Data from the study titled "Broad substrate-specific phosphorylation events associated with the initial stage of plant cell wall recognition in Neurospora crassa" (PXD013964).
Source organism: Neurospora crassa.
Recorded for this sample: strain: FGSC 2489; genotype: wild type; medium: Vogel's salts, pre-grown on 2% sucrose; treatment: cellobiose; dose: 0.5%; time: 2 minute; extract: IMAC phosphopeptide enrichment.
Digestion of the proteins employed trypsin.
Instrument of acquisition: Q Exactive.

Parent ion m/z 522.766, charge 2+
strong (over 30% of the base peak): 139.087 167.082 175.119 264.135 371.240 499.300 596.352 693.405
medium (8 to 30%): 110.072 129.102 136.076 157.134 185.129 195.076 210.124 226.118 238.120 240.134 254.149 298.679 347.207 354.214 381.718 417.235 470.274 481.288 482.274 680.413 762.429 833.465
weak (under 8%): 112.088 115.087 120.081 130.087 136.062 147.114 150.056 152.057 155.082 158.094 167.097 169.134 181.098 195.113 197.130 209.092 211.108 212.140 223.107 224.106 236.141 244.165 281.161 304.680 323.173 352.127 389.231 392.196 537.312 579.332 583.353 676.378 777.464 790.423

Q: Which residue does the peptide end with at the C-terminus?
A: Arginine (R)

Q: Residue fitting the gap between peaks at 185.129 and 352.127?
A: Observed difference: 166.998. Matching residue: serine (S) with phosphorylation. Residue mass: 166.998.

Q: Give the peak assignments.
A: 112.088 -> imm R-17, 157.134 -> a(2), 158.094 -> y(1)-17, 169.134 -> internal PV-28, 175.119 -> y(1), 185.129 -> b(2), 195.113 -> internal PP, 197.130 -> internal PV, 226.118 -> internal PQ, 254.149 -> b(3)-98, 298.679 -> y(5)(2+), 323.173 -> internal PPQ, 347.207 -> y(6)(2+), 352.127 -> b(3), 354.214 -> y(3)-17, 371.240 -> y(3), 381.718 -> y(7)-98(2+), 417.235 -> y(8)-98(2+), 481.288 -> y(4)-18, 482.274 -> y(4)-17, 499.300 -> y(4), 596.352 -> y(5), 676.378 -> y(6)-17, 693.405 -> y(6), 762.429 -> y(7)-98, 833.465 -> y(8)-98

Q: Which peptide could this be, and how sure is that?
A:
* IAS(+79.97)PPQPVR [99%]

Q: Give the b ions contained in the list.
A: b2 and b3.

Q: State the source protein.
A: Uncharacterized protein (NCU07191, Q7RZ13), residues 708 to 716.